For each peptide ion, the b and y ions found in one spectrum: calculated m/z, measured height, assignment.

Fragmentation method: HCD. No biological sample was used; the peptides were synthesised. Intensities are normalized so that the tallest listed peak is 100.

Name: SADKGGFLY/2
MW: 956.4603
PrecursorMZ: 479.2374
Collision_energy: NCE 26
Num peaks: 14
159.0764 12 b2
182.0812 100 y1
274.1034 1 b3
295.1652 12 y2
332.1585 2 b7++
388.7005 1 b8++
402.1983 2 b4
459.2198 1 b5
516.2413 3 b6
663.3097 61 b7
684.3715 3 y6
776.3937 73 b8
799.3985 30 y7
870.4356 3 y8

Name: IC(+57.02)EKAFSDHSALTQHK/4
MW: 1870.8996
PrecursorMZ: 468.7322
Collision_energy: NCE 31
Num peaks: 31
147.1128 15 y1
274.1220 11 b2
284.1717 15 y2
313.6847 2 y5++
363.4992 5 b9+++
375.1862 2 b6++
375.1879 2 y10+++
392.5099 7 b10+++
392.7192 6 y7++
403.1646 2 b3
412.2303 5 y3
416.1889 4 b11+++
461.2487 14 y8++
490.5880 3 y13+++
513.2780 18 y4
531.2595 9 b4
533.6022 4 y14+++
544.7451 7 b9++
562.2782 15 y10++
575.9386 6 b15+++
586.9458 100 y15+++
588.2611 6 b10++
602.2966 6 b5
623.7797 9 b11++
626.3621 18 y5
635.8124 16 y11++
671.3309 18 y12++
680.3217 3 b12++
697.3992 13 y6
735.3784 7 y13++
784.4312 13 y7

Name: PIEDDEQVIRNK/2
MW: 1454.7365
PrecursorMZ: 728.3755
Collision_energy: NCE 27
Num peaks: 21
147.1128 16 y1
211.1441 61 b2
261.1557 19 y2
340.1867 36 b3
417.2568 50 y3
455.2137 24 b4
530.3409 31 y4
570.2406 39 b5
598.3013 18 b10++
623.3071 78 y10++
655.3228 30 b11++
679.8492 43 y11++
699.2832 13 b6
757.4679 28 y6
886.5105 32 y7
926.4102 29 b8
1001.5374 30 y8
1039.4943 22 b9
1116.5643 54 y9
1195.5953 14 b10
1245.6069 100 y10

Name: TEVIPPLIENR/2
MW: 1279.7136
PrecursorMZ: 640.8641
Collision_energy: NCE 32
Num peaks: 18
175.1190 1 y1
231.0975 77 b2
289.1619 6 y2
322.6899 1 y5++
330.1660 61 b3
371.2163 9 y6++
418.2045 2 y3
419.7427 56 y7++
443.2500 3 b4
476.2847 1 y8++
531.2885 3 y4
540.3028 1 b5
644.3726 3 y5
741.4254 13 y6
750.4396 1 b7
838.4781 100 y7
951.5622 9 y8
1050.6306 7 y9

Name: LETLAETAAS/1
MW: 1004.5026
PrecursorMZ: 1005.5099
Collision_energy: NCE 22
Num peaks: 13
243.1339 3 b2
344.1816 8 b3
349.1718 3 y4
457.2657 6 b4
478.2144 15 y5
528.3028 33 b5
549.2515 16 y6
657.3454 48 b6
662.3356 6 y7
758.3931 49 b7
763.3832 8 y8
829.4302 95 b8
900.4673 100 b9

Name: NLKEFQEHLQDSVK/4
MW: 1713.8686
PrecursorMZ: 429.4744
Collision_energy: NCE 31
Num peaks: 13
147.1128 100 y1
246.1812 23 y2
333.2133 43 y3
413.7245 37 y7++
448.2402 50 y4
478.2458 42 y8++
496.5878 12 y12+++
542.2751 10 y9++
576.2988 32 y5
615.8093 30 y10++
680.3306 43 y11++
689.3828 46 y6
826.4418 26 y7

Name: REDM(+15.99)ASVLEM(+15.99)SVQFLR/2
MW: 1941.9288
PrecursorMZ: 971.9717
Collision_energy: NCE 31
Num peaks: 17
175.1190 53 y1
286.1510 10 b2
288.2030 3 y2
401.1779 100 b3
524.2424 5 b9++
563.3300 6 y4
662.3984 9 y5
706.2825 4 b6
749.4304 8 y6
805.3509 9 b7
896.4658 5 y7
918.4349 9 b8
1047.4775 11 b9
1138.5925 4 y9
1380.6134 5 b12
1395.7301 3 y12
1542.7655 5 y13